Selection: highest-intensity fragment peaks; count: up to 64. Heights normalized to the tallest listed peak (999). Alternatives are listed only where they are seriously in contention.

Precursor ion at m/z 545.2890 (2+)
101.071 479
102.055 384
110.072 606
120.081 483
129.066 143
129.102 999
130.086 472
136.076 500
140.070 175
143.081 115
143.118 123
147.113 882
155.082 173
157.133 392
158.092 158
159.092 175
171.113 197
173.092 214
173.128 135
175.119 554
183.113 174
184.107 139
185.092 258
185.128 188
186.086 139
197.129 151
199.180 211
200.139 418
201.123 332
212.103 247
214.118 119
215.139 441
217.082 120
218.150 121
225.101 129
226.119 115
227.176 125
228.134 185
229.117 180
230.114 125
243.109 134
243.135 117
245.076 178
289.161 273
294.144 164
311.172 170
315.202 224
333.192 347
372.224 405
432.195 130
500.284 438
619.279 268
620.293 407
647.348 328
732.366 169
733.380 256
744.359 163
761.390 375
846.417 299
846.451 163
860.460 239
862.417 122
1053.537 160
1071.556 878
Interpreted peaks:
  147.113 y1
  218.150 y2
  315.202 y3
  372.224 y4
  500.284 y6
  647.348 y7
  761.390 y8
  860.460 y9
  230.114 b2
  129.102 y1-H2O
  130.086 y1-NH3
  200.139 y2-H2O
  201.123 y2-NH3
  744.359 y8-NH3
  212.103 b2-H2O
  311.172 b3-H2O
  101.071 a1
  186.086 internal GAG
  226.119 internal AGP
  120.081 imm(F)
Leading candidate: QTVNFGAGPAK
P(correct): 0.99
Modifications: none; Theoretical neutral mass: 1088.5615 Da; Mass error: +1.8 ppm; Share of listed intensity explained: 40%; Backbone bonds with an ion: 8 of 10; Neutral mass: 1088.563 Da; Residues whose order the peaks leave open: Q1-T2, G6-A7

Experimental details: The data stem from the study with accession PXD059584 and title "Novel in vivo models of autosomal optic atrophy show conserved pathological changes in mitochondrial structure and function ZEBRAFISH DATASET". The sample originates from Danio rerio. Experimental condition: material: larval heads. Proteins were subjected to digestion with trypsin. Which instrument? Q Exactive. Note that fragments of known charge are reported as if singly charged.